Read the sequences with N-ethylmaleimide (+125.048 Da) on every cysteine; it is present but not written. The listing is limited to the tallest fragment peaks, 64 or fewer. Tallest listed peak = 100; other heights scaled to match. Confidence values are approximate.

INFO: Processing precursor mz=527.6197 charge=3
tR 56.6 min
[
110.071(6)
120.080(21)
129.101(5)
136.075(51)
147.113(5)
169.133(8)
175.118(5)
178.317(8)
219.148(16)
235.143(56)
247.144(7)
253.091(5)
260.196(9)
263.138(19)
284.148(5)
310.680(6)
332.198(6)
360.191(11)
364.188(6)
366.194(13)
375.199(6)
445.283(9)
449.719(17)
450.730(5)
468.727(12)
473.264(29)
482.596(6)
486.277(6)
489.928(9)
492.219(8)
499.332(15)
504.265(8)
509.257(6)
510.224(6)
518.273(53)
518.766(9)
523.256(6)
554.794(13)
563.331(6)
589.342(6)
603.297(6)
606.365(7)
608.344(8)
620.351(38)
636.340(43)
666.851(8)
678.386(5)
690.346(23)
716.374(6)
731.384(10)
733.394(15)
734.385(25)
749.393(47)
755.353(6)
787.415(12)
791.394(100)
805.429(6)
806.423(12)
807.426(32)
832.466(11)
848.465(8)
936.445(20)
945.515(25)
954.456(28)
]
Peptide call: LYT[-18.0106]LYPVEGYRPK - 0.85
Monoisotopic mass: 1579.8399 Da
Error: -1.6 ppm
Cleavages seen: 9 of 12
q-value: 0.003
Precursor neutral mass: 1579.837 Da
Order not fixed by the main ion series: Y2-T3, Y10-P12
Peak identities: 129.101 (y1-H2O), 136.075 (Imm-Y), 147.113 (y1), 310.680 (y5(2+)), 332.198 (a3), 360.191 (b3), 366.194 (y6-H2O(2+)), 375.199 (y6(2+)), 473.264 (y8(2+)), 489.928 (y12(3+)), 523.256 (internal-YT[-18.0106]LY), 554.794 (y9(2+)), 563.331 (y4), 608.344 (a5), 620.351 (y5), 636.340 (b5), 731.384 (y6-H2O), 733.394 (b6), 734.385 (y12(2+)), 749.393 (y6), 832.466 (b7), 848.465 (y7), 945.515 (y8)

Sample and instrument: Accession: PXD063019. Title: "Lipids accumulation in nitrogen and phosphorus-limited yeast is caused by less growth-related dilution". The study covers Yarrowia lipolytica and Rhodotorula toruloides. Experimental condition: strain: IFO0880; material: cells; method: label-free data-dependent acquisition, Orbitrap Fusion Lumos. Protein digestion was performed with trypsin. Tandem mass spectra were obtained by HCD.